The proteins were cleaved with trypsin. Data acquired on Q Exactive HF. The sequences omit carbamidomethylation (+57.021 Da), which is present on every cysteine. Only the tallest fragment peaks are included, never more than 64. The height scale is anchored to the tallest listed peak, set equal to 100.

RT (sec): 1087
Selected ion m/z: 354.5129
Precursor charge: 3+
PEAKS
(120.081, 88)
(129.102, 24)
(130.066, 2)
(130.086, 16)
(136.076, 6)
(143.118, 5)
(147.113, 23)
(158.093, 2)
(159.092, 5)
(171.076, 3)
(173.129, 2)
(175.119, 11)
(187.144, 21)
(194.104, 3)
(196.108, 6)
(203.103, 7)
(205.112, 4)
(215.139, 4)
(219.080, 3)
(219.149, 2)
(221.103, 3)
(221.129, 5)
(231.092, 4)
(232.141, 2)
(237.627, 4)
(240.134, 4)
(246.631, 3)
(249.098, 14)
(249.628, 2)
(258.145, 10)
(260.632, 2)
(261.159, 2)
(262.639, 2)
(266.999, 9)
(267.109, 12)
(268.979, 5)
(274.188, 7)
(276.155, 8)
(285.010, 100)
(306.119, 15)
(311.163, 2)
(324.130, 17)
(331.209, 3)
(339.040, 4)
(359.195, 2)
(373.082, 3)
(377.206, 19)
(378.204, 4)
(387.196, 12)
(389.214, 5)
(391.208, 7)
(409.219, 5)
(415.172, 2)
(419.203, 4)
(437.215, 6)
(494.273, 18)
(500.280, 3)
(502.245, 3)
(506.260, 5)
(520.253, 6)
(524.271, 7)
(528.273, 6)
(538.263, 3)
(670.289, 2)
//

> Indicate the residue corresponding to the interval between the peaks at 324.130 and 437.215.
Difference 113.085, in line with leucine or isoleucine (L/I) (residue mass 113.084).

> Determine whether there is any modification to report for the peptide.
Negative.

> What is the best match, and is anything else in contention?
EHGLTFTEK, near certain, 99%

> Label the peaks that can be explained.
{"120.08": "immonium F", "129.10": "y1-H2O", "130.07": "y2-NH3^2", "130.09": "y1-NH3", "147.11": "y1", "187.14": "int. LT-CO", "215.14": "int. LT", "249.10": "b2-H2O", "258.15": "y2-H2O", "260.63": "b5-H2O^2", "262.64": "y4^2", "267.11": "b2", "276.16": "y2", "306.12": "b3-H2O", "324.13": "b3", "359.20": "y3-H2O", "377.21": "y3", "389.21": "y7-H2O^2", "409.22": "a4", "419.20": "b4-H2O", "437.22": "b4", "506.26": "y4-H2O", "520.25": "b5-H2O", "524.27": "y4", "538.26": "b5"}

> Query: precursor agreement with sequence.
Theoretical m/z = 354.5136, thus error = -1.9 ppm.

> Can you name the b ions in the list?
b2, b3, b4 and b5.

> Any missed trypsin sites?
Count: 0.